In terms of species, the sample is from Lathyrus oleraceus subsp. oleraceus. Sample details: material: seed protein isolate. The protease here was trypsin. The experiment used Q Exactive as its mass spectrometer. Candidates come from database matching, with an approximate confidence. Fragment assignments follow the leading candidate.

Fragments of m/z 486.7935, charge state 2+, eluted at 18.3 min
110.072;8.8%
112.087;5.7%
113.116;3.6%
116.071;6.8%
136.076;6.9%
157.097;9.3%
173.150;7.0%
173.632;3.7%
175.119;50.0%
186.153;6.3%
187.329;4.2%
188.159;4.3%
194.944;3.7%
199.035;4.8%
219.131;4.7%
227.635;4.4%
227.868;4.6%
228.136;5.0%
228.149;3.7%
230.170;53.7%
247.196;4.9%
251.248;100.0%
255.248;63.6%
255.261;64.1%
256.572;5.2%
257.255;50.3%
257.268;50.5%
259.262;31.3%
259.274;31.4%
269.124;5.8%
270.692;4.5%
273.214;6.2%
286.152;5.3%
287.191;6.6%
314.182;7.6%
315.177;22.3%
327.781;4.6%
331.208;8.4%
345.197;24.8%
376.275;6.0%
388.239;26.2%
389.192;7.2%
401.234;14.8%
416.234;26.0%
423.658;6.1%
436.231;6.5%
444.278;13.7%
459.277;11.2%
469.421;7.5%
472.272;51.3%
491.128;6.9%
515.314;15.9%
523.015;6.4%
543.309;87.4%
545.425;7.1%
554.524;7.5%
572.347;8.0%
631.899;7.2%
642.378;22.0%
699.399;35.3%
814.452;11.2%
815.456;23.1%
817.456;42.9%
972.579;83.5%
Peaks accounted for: {"175.119": "y1+ +R", "331.208": "y3+ +GV", "572.347": "y6+ +AAV", "287.191": "b1+ +(tmt)-G", "401.234": "b2+ +N", "472.272": "b3+ +A", "543.309": "b4+ +A", "642.378": "b5+ +V", "699.399": "b6+ +G", "314.182": "y3-NH3+", "444.278": "a3+", "515.314": "a4+", "972.579": "prec+", "228.136": "int. AVG", "112.087": "immonium R-NH3", "230.170": "cleaved tag"}
ID: (tmt)-GNAAVGVR
How sure: 0.99
Mods: a TMT 6/10/11-plex tag on the N-terminus
Elemental formula: C38[13C]4H74N13[15N]O12
Cleavages seen: 7 of 7
Protein: Proteasome subunit alpha type (KIW84_043071, A0A9D5AU69)
Protein positions: 30-37
Species: Pisum sativum
Measured neutral mass: 971.572 Da